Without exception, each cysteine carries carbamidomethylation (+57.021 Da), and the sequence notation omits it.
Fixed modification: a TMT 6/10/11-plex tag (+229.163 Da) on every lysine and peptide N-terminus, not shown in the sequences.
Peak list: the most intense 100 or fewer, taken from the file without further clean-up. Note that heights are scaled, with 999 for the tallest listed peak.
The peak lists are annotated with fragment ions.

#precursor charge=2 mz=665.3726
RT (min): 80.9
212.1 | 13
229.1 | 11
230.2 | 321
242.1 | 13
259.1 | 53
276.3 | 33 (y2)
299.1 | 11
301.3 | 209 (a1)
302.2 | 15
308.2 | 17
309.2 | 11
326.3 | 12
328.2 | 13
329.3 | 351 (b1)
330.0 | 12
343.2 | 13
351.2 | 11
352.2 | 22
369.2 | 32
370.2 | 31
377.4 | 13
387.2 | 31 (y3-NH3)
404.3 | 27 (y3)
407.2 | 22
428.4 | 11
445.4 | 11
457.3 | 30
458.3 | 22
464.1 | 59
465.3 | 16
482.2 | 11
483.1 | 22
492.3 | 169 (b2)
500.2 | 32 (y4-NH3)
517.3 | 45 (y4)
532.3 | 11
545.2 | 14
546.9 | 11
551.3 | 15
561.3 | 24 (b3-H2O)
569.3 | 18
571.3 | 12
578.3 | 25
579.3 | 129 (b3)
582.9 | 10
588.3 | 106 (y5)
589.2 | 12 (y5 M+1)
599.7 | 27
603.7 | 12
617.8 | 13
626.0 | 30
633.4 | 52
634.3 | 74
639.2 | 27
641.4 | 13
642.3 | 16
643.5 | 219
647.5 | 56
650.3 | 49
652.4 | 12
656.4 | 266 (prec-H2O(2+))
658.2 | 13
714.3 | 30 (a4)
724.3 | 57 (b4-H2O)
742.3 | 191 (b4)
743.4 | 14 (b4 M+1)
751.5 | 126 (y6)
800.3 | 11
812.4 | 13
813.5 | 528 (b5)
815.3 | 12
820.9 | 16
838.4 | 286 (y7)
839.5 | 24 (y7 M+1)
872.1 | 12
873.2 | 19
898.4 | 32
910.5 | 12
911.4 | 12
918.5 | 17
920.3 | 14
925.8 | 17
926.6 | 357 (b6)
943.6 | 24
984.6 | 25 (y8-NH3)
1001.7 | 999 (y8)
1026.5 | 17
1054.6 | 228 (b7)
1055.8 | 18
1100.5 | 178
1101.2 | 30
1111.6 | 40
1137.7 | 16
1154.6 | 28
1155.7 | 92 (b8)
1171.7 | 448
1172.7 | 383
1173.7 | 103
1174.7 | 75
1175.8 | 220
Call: VYSYALQTR [0.99]
Modified residues: only the fixed ones; Calculated monoisotopic mass: 1328.7291 Da; Mass error: +1.1 ppm; Matched intensity: 57%; Bonds covered: 8 of 8; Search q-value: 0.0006; From protein: Dolichyl-diphosphooligosaccharide--protein glycosyltransferase 48 kDa subunit (PAPYR_4005, A0ABQ8UM99)

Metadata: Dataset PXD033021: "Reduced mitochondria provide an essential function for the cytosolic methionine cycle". The sample was obtained from Paratrimastix pyriformis. The study maps the subcellular proteome of the free-living anaerobic flagellate Paratrimastix pyriformis, which has reduced mitochondria, using LOPIT. Differential centrifugation fractions were TMT-labelled, pooled into one multiplex and split into high-pH reversed-phase fractions, to assign proteins to organelles including those of one-carbon folate metabolism. Experimental condition: material: cells; tmt channels: differential centrifugation subcellular fractions (LOPIT). Digest: trypsin. Fragmentation: CID; instrument: Orbitrap Fusion. MS2 resolution: low (0.5 m/z tolerance).